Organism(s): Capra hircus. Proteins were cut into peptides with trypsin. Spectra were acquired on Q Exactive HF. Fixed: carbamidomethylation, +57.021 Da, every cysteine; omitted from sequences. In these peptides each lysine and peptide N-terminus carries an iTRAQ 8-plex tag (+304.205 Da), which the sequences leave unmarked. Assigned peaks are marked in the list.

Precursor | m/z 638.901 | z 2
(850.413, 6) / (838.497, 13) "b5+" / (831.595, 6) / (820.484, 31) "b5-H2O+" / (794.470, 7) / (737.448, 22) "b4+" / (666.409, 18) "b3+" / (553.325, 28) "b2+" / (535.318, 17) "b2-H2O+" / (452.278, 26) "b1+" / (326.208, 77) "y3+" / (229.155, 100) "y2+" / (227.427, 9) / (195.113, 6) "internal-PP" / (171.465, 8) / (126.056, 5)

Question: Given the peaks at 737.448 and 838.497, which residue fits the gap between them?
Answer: It works out to 101.049, which fits threonine (T) (residue mass 101.048).

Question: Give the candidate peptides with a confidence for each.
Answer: FTIATLPPL
P(correct): 0.90
Other possibilities: nothing close

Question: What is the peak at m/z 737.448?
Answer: The identity of the m/z 737.448 peak is b4+: the first 4 residues (FTIA), charge 1+.

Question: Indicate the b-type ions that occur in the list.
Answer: b1, b2, b3, b4 and b5.